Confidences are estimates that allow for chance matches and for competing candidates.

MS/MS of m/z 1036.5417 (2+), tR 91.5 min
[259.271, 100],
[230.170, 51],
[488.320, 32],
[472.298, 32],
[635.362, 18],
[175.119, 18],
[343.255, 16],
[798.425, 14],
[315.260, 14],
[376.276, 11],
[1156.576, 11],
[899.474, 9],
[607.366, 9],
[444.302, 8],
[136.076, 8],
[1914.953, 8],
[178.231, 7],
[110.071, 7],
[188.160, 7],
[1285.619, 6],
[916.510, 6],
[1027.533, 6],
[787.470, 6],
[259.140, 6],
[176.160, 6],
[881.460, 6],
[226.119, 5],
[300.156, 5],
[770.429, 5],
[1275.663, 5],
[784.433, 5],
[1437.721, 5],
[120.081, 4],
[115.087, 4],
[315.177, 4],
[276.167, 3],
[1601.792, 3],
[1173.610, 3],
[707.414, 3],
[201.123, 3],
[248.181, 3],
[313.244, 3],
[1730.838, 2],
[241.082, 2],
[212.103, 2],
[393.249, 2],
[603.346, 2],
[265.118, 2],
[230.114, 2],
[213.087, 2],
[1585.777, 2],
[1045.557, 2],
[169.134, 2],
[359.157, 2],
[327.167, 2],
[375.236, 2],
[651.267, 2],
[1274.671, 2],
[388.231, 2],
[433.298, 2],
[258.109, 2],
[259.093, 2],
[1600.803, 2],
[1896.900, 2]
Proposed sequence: [TMT6plex]-LEYYTQEELADIVTR, probability 99%
Mods: a TMT 6/10/11-plex tag on the N-terminus; Calculated mass: 2071.0676 Da; Mass error: +0.6 ppm; Backbone bonds with an ion: 13 of 14; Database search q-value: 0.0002
Ion assignments:
[259.271, 100] ?,
[230.170, 51] intact tag,
[488.320, 32] y4,
[472.298, 32] b2,
[635.362, 18] b3,
[175.119, 18] y1,
[343.255, 16] b1,
[798.425, 14] b4,
[315.260, 14] a1,
[376.276, 11] ?,
[1156.576, 11] b7,
[899.474, 9] b5,
[607.366, 9] a3,
[444.302, 8] a2,
[136.076, 8] immonium Y,
[1914.953, 8] ?,
[178.231, 7] ?,
[110.071, 7] ?,
[188.160, 7] ?,
[1285.619, 6] b8,
[916.510, 6] y8,
[1027.533, 6] b6,
[787.470, 6] y7,
[259.140, 6] y2-NH3,
[176.160, 6] ?,
[881.460, 6] b5-H2O,
[226.119, 5] ?,
[300.156, 5] internal LAD,
[770.429, 5] a4,
[1275.663, 5] ?,
[784.433, 5] ?,
[1437.721, 5] y12,
[120.081, 4] ?,
[115.087, 4] ?,
[315.177, 4] ?,
[276.167, 3] y2,
[1601.792, 3] ?,
[1173.610, 3] y10,
[707.414, 3] ?,
[201.123, 3] internal VT,
[248.181, 3] ?,
[313.244, 3] ?,
[1730.838, 2] ?,
[241.082, 2] internal EE-H2O,
[212.103, 2] internal TQ-H2O,
[393.249, 2] ?,
[603.346, 2] y5,
[265.118, 2] internal YT,
[230.114, 2] internal TQ,
[213.087, 2] ?,
[1585.777, 2] ?,
[1045.557, 2] y9,
[169.134, 2] ?,
[359.157, 2] internal TQE,
[327.167, 2] ?,
[375.236, 2] y3,
[651.267, 2] ?,
[1274.671, 2] y11,
[388.231, 2] ?,
[433.298, 2] ?,
[258.109, 2] internal QE,
[259.093, 2] internal EE,
[1600.803, 2] y13,
[1896.900, 2] ?

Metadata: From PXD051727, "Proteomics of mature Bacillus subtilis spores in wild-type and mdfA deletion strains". Sample species: Bacillus subtilis PY79. Conditions of this sample: strain: PY79; material: mature spores; extract: high pH reversed-phase peptide fraction; fraction: 2. Enzymatic digestion was performed using trypsin. MS instrument: Orbitrap Fusion.